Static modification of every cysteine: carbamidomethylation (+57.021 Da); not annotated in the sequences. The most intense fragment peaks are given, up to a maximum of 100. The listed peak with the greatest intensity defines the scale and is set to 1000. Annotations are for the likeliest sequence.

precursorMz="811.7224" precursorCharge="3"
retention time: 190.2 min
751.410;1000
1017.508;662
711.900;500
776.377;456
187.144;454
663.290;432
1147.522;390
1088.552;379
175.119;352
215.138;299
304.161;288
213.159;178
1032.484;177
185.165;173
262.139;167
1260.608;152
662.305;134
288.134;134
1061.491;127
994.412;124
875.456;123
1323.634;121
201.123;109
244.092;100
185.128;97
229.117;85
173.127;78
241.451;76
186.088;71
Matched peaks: 175.119 y1+ +R, 304.161 y2+ +E, 663.290 y5+ +TEE, 776.377 y6+ +L, 1147.522 y9+ +DQQ, 1260.608 y10+ +L, 288.134 b3-H2O+
Best candidate: ASFNWEDPLLLDQQLTEEER [fairly confident]
Formula: C107H161N27O38 | Monoisotopic mass: 2432.1496 Da | Cleavages seen: 6 of 19 | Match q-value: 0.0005 | Protein's organism: Pseudomonas aeruginosa | Measured neutral mass: 2432.145 Da | Residues whose order the peaks leave open: A1-L10, D12-Q14, T16-E18

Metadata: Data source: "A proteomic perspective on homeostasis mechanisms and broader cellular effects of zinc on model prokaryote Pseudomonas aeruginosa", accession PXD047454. The sample was obtained from Pseudomonas aeruginosa PAO1. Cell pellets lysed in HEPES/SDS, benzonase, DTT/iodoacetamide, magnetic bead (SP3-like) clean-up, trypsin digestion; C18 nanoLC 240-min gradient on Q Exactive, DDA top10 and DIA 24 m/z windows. Recorded for this sample: material: cells; medium: M9 minimal medium; time: 16 h (mid-log phase). Protein digestion was performed with trypsin. MS/MS acquired on Q Exactive.